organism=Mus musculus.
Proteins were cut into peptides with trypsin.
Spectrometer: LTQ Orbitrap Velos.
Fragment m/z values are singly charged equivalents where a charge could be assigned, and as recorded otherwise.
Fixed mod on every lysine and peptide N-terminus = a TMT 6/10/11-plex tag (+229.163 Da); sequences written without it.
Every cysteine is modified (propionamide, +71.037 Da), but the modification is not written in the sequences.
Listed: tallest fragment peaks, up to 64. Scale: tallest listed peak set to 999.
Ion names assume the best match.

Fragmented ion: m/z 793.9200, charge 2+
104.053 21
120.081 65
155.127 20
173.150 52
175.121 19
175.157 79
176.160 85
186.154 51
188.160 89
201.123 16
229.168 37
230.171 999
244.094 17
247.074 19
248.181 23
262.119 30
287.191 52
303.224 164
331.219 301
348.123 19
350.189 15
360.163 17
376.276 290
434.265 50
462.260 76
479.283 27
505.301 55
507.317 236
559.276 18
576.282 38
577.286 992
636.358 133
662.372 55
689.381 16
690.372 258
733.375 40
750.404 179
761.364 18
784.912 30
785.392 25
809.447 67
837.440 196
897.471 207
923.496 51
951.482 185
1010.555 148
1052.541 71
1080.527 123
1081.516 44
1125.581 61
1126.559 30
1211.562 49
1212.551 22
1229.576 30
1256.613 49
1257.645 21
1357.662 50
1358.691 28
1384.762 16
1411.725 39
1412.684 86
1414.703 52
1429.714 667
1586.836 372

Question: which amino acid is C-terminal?
Lysine, symbol K.

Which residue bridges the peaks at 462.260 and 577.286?
Gap 115.026: aspartate (D), residue mass 115.027.

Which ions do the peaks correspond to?
376.276  y1
507.317  y2
636.358  y3
750.404  y4
897.471  y5
1010.555  y6
1125.581  y7
1256.613  y8
331.219  b1
462.260  b2
577.286  b3
690.372  b4
837.440  b5
951.482  b6
1080.527  b7
1211.562  b8
733.375  y4-17
559.276  b3-18
303.224  a1
434.265  a2
662.372  a4
809.447  a5
784.912  precursor-18^2
1586.836  precursor
244.094  internal NE
247.074  internal MD
262.119  internal FN
104.053  M immonium
120.081  F immonium
230.171  cleaved tag

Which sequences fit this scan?
TMDIFNEMK
Match confidence: high, 99%

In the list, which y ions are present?
y1, y2, y3, y4, y5, y6, y7 and y8.

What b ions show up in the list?
b1, b2, b3, b4, b5, b6, b7 and b8.

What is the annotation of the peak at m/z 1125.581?
m/z 1125.581: y7, the last 7 residues (DIFNEMK), charge 1+.

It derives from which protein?
Reticulon-4 (Rtn4, Q99P72), residues 348 to 356.